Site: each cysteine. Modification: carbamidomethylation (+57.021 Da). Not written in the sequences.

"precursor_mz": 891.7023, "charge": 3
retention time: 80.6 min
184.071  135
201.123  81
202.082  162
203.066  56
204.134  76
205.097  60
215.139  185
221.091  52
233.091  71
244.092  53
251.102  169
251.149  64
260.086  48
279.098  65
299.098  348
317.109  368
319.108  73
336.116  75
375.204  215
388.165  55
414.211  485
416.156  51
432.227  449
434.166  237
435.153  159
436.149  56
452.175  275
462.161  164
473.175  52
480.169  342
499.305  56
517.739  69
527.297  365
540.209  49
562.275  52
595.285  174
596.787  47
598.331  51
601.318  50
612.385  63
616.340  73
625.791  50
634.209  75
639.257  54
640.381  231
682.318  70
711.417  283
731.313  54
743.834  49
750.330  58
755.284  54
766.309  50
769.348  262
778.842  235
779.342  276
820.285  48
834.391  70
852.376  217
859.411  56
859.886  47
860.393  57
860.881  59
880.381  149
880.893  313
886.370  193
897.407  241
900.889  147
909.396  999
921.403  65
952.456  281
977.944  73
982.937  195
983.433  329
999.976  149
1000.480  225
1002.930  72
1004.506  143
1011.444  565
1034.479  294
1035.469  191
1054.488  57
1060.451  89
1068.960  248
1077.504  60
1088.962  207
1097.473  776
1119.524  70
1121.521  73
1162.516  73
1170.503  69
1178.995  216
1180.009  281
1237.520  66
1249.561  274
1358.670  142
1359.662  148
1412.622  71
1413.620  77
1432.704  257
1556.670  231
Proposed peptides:
  GGSDYGN(deam)GFGGFGSYSQHQSSYGPMK (confident, 99%)
Modified residues: deamidation on N7
Chemical formula: C116H157N31O41S
Calculated monoisotopic mass: 2672.0874 Da
Precursor error: -0.9 ppm
Explained intensity: 63%
Bond coverage: 21 of 25
Organism: Homo sapiens
Assigned peaks:
m/z 909.396: y17²⁺
m/z 1097.473: y21²⁺
m/z 1011.444: y19²⁺
m/z 432.227: y4
m/z 317.109: b4
m/z 299.098: b4-H2O
m/z 480.169: b5
m/z 983.433: y18²⁺ 13C
m/z 880.893: y16²⁺
m/z 1034.479: y9
m/z 779.342: y14²⁺ 13C
m/z 452.175: a5
m/z 1249.561: y11
m/z 769.348: y7
m/z 1068.960: y20²⁺
m/z 897.407: y8
m/z 778.842: y14²⁺
m/z 1556.670: y14
m/z 852.376: y15²⁺
m/z 1178.995: y22²⁺
m/z 375.204: y3
m/z 1088.962: y21-NH3²⁺
m/z 982.937: y18²⁺
m/z 595.285: y5
m/z 251.102: internal SY
m/z 462.161: b5-H2O
m/z 202.082: b3
m/z 880.381: y8-NH3
m/z 900.889: y17-NH3²⁺
m/z 184.071: b3-H2O
m/z 1060.451: y20-NH3²⁺
m/z 1413.620: y12 13C
m/z 634.209: b7-H2O
m/z 336.116: internal DYG
m/z 1162.516: y10
m/z 1002.930: y19-NH3²⁺
m/z 233.091: internal SY-H2O
m/z 1412.622: y12
m/z 682.318: y6
m/z 517.739: y9²⁺
m/z 1170.503: y22-NH3²⁺
m/z 279.098: internal DY
m/z 205.097: internal GF
m/z 750.330: y13²⁺
m/z 203.066: internal SD
m/z 221.091: internal YG
m/z 260.086: internal GSD

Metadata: The sample comes from Homo sapiens. The technique used to fragment the peptides was HCD.